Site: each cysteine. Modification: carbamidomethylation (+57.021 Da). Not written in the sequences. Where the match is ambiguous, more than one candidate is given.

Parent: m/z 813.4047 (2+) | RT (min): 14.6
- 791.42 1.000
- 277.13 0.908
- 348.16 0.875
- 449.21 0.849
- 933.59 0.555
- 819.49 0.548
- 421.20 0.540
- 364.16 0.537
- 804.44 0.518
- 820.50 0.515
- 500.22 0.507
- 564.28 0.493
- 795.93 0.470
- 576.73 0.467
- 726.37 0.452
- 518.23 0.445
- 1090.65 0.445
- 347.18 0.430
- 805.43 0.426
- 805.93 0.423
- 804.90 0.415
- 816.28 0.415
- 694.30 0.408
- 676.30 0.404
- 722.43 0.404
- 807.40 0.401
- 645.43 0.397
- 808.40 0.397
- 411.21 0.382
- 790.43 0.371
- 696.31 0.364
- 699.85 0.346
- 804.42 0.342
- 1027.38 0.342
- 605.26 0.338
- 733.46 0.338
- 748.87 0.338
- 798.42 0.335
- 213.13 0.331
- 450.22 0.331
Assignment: M[+15.9949]EATSSALSSTANLVK (prob. 0.90)
Modifications: oxidation on M1
Molecular formula: C66H116N18O27S
Calculated mass: 1624.7978 Da
Bond coverage: 7 of 15
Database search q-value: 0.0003
From protein: Vacuolar amino acid transporter 7 (AVT7, P40501)
Protein's organism: Saccharomyces cerevisiae
Measured neutral mass: 1624.795 Da
Residues the ladder does not order: M1-E2, S6-A7, T11-K16
Labelled peaks:
645.43: y6
819.49: y8
1090.65: y11
277.13: b2
348.16: b3
449.21: b4
694.30: b7
807.40: b8
518.23: b5-H2O
605.26: b6-H2O
676.30: b7-H2O
804.44: p-H2O++
450.22: b4 isotope

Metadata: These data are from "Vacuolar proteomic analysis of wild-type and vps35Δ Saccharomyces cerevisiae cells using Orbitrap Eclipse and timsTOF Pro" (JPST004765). Species sampled: Saccharomyces cerevisiae. The sample: strain: BY4741; material: isolated vacuoles; genotype: wild type; time: stationary phase. The sample was digested using trypsin. Fragment m/z values are accurate only to about 0.5.